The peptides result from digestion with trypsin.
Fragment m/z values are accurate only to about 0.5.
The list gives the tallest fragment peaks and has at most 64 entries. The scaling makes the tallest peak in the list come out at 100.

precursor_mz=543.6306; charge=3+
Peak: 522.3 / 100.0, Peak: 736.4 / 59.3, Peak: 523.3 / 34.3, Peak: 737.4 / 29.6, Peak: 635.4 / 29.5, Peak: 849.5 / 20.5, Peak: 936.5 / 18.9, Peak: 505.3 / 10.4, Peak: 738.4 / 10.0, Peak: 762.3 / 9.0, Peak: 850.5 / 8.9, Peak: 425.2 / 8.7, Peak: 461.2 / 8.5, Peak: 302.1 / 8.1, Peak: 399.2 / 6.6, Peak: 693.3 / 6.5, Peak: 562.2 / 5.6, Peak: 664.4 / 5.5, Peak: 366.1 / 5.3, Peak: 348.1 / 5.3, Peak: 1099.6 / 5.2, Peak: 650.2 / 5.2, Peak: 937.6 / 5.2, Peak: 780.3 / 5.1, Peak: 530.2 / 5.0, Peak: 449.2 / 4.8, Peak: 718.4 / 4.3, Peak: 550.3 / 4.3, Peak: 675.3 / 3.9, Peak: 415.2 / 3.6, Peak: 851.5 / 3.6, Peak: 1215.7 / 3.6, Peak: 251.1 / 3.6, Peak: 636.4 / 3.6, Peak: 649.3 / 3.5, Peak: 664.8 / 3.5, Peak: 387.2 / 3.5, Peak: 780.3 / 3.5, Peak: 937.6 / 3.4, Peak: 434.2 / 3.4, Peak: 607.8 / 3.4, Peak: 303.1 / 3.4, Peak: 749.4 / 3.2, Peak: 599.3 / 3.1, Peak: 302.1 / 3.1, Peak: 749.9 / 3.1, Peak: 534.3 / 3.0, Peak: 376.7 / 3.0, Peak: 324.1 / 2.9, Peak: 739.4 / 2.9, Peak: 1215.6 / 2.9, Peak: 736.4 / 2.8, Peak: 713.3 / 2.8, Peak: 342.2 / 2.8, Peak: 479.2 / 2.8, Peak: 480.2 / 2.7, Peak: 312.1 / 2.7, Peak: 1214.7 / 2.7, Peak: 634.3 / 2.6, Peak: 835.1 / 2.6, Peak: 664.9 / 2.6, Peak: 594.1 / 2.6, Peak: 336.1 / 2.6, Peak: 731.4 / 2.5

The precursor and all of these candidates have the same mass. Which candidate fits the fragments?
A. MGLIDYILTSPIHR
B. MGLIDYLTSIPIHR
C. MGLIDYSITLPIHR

Answer: C
Matched b and y fragment ions: 14 for A, 15 for B and 18 for C.

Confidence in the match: 99%
What each peak is: 302.1 b3, 312.1 y2, 415.2 b4, 425.2 y3, 505.3 y4-NH3, 522.3 y4, 523.3 y4 isotope, 530.2 b5, 550.3 y9++, 607.8 y10++, 635.4 y5, 636.4 y5 isotope, 664.4 y11++, 675.3 b6-H2O, 693.3 b6, 718.4 y6-H2O, 736.4 y6, 749.4 y13++, 762.3 b7-H2O, 780.3 b7, 849.5 y7, 850.5 y7 isotope, 936.5 y8, 937.6 y8 isotope, 1099.6 y9, 1214.7 y10